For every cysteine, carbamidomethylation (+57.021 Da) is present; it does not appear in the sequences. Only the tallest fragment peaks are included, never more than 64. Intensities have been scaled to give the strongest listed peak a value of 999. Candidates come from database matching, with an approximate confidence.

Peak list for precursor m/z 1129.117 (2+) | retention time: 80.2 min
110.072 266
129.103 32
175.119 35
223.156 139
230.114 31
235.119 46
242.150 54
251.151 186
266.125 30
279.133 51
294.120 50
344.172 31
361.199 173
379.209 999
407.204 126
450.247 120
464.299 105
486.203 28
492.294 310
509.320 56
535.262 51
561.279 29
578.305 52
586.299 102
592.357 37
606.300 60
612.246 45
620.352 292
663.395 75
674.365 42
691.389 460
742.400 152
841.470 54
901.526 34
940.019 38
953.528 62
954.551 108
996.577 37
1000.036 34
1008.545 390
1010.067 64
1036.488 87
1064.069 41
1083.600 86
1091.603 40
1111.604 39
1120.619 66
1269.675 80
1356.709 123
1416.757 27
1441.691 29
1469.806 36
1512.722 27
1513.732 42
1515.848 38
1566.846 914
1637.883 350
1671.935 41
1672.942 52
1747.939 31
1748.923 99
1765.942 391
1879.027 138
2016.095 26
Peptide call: LQHIQAPLSWELVRPHIYG (99%)
Monoisotopic mass: 2256.2168 Da
Species: Homo sapiens
Annotated peaks:
110.072 266 H immonium
129.103 32 ?
175.119 35 ?
223.156 139 HI-CO internal
230.114 31 ?
235.119 46 PH internal
242.150 54 b2
251.151 186 HI internal
266.125 30 QH internal
279.133 51 ?
294.120 50 ?
344.172 31 ?
361.199 173 b3-H2O
379.209 999 b3
407.204 126 ?
450.247 120 HIQA internal
464.299 105 a4
486.203 28 ?
492.294 310 b4
509.320 56 ?
535.262 51 ?
561.279 29 ?
578.305 52 ?
586.299 102 y5
592.357 37 a5
606.300 60 ?
612.246 45 ?
620.352 292 b5
663.395 75 a6
674.365 42 b6-NH3
691.389 460 b6
742.400 152 y6
841.470 54 y7
901.526 34 b8
940.019 38 y16++
953.528 62 b16++
954.551 108 y8
996.577 37 ?
1000.036 34 y17-NH3++
1008.545 390 y17++
1010.067 64 b17++
1036.488 87 ?
1064.069 41 y18-NH3++
1083.600 86 y9
1091.603 40 b18++
1111.604 39 ?
1120.619 66 ?
1269.675 80 y10
1356.709 123 y11
1416.757 27 b12
1441.691 29 ?
1469.806 36 ?
1512.722 27 ?
1513.732 42 ?
1515.848 38 ?
1566.846 914 y13
1637.883 350 y14
1671.935 41 b14
1672.942 52 b14 iso1
1747.939 31 y15-H2O
1748.923 99 y15-NH3
1765.942 391 y15
1879.027 138 y16
2016.095 26 y17

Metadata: Source organism: Homo sapiens. Recorded for this sample: material: bladder tissue; method: LC-MS/MS, Q Exactive HF. Fragmented by HCD.